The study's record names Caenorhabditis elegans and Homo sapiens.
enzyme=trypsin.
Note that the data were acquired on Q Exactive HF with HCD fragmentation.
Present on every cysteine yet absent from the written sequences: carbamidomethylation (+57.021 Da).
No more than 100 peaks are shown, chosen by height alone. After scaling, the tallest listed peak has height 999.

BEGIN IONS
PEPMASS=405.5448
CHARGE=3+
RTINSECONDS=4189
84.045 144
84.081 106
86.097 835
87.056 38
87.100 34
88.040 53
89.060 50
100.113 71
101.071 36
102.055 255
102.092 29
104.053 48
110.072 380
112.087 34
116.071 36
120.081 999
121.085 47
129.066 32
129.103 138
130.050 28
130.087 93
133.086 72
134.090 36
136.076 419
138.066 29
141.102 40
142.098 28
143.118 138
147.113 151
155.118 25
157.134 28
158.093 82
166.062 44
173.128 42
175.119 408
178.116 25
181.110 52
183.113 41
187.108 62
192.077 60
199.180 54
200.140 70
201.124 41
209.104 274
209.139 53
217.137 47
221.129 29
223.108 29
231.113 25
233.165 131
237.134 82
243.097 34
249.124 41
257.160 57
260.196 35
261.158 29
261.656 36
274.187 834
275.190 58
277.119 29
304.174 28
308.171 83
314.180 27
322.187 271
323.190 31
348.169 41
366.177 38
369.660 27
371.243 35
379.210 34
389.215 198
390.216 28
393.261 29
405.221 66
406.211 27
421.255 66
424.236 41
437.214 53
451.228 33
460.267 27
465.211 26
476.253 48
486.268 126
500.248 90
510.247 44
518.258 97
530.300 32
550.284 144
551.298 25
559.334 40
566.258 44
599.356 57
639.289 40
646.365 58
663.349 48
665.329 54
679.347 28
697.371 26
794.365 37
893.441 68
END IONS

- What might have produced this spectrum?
  LAHVEFEDVR (confident)

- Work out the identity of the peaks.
  120.081 (Imm-F); 86.097 (Imm-L/I); 274.187 (y2); 175.119 (y1); 110.072 (Imm-H); 209.104 (internal AH); 322.187 (b3); 102.055 (Imm-E); 389.215 (y3); 84.045 (Imm-E-H2O); 518.258 (y4); 500.248 (y4-H2O); 308.171 (internal AHV); 158.093 (y1-NH3); 237.134 (internal HV); 893.441 (y7); 421.255 (b4); 275.190 (y2+i); 257.160 (y2-NH3); 665.329 (y5); 88.040 (Imm-D); 209.139 (internal HV-CO); 437.214 (internal AHVE); 181.110 (internal AH-CO); 121.085 (Imm-F+i); 348.169 (internal HVE-H2O); 249.124 (internal EF-CO); 366.177 (internal HVE); 794.365 (y6); 87.100 (Imm-L/I+i); 112.087 (Imm-R-NH3); 323.190 (b3+i); 393.261 (a4); 277.119 (internal EF); 157.134 (a2); 390.216 (y3+i); 679.347 (b6-H2O); 304.174 (b3-H2O); 697.371 (b6)

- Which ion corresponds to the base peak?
  The peak at m/z 120.081 is Imm-F: the immonium ion of phenylalanine.

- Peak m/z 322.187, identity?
  mz=322.187; ion=b3; description=the first 3 residues (LAH), charge 1+

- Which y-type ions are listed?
  y1, y2, y3, y4, y5, y6 and y7.

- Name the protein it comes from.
  glutathione transferase (gst-24, Q93694, Caenorhabditis elegans), residues 24 to 33.